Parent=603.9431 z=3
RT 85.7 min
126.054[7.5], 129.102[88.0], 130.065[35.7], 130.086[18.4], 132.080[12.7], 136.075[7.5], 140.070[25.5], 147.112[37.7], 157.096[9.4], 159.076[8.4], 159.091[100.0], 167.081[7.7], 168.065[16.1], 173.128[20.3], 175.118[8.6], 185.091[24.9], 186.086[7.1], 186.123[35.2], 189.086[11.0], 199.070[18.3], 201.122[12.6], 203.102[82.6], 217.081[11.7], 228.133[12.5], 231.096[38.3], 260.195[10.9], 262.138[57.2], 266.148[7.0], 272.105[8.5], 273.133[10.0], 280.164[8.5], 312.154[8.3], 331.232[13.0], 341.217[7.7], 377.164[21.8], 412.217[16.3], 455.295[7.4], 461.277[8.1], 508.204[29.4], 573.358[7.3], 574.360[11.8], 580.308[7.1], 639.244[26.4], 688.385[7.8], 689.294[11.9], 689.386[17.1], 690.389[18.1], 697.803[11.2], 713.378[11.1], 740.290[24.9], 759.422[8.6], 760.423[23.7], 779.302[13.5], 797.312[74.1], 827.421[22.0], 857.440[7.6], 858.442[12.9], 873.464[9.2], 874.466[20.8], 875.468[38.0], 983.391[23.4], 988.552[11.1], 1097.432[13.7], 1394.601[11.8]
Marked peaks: [(159.091, "immonium W"), (129.102, "y1-H2O"), (203.102, "a2"), (797.312, "y7"), (262.138, "y2"), (231.096, "b2"), (147.112, "y1"), (186.123, "int GK"), (508.204, "y4"), (639.244, "y5"), (740.290, "y6"), (185.091, "int PS"), (983.391, "y8"), (827.421, "b8"), (377.164, "y3"), (173.128, "int SI-CO"), (130.086, "y1-NH3"), (412.217, "int EGKP"), (1097.432, "y9"), (779.302, "y7-H2O"), (201.122, "int SI"), (228.133, "int IN"), (689.294, "y12-NH3++"), (1394.601, "y12"), (697.803, "y12++"), (713.378, "b7"), (189.086, "y3++"), (157.096, "int PS-CO"), (159.076, "int GT"), (167.081, "int PS-H2O")]
Best candidate: TEGKPSINWGTMMDDK, 99%
Theoretical neutral mass: 1808.8073 Da
Bonds covered: 11 of 15
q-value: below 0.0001

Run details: In terms of species, the sample is from Sparus aurata. The proteins had been digested by trypsin. Instrument of acquisition: Q Exactive.